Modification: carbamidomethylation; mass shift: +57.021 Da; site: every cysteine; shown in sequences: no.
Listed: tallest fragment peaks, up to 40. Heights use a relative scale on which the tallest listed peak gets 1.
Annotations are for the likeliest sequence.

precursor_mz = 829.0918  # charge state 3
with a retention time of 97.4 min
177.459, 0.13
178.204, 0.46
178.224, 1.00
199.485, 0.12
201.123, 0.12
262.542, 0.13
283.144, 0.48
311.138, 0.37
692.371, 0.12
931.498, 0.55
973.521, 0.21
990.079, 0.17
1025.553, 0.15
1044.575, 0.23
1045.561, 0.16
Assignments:
931.498  y8
1044.575  y9
311.138  b2
201.123  y2-NH3
283.144  a2
Candidate peptides:
- FYFVGDEDLLEIIGNSK(gg)NVAK (55%)
Precursor neutral mass: 2484.254 Da

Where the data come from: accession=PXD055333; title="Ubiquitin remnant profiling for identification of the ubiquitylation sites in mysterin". The material is from Homo sapiens. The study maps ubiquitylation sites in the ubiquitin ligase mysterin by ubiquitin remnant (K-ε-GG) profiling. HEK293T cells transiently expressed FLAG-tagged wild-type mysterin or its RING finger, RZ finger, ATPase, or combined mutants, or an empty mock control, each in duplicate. Conditions of this sample: strain: HEK293T; material: cells; genotype: mysterin RING finger mutant (H4014N) overexpression; extract: K-ε-GG ubiquitin remnant peptide enrichment. Peptides were generated by digestion with trypsin. Tandem mass spectra were obtained on Orbitrap Fusion Lumos by means of HCD fragmentation.